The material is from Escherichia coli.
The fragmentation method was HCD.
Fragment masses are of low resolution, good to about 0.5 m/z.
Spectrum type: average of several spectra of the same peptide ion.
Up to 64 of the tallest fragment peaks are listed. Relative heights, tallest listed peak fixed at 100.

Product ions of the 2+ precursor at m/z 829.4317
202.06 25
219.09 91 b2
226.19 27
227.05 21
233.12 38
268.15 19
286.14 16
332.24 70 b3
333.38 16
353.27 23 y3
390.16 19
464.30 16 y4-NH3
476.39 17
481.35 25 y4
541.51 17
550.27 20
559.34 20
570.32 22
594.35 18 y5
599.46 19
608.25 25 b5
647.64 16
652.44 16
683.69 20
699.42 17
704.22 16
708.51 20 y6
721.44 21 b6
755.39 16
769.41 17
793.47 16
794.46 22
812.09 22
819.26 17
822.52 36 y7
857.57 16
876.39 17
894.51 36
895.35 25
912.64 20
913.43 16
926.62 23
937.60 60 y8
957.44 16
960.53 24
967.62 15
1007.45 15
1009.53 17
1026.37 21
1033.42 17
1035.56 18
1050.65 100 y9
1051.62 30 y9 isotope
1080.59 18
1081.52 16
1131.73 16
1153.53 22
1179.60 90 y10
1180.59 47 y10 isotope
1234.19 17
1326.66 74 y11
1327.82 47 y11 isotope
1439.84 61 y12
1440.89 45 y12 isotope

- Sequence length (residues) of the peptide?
  Its length is 14 residues.

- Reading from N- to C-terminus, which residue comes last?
  The residue is lysine (K).

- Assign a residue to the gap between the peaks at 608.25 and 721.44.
  The spacing of 113.19 matches leucine or isoleucine (L/I), whose residue mass is 113.08.

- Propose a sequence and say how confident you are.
  AM(ox)LFELDNNIQSL(+6)K - secure

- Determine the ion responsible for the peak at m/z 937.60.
  The peak at m/z 937.60 is y8: the last 8 residues (DNNIQSLK), charge 1+.

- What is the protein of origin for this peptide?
  PKHD-type hydroxylase YbiX (ybiX, P75779), residues 186 to 199.

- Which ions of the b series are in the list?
  b2, b3, b5 and b6.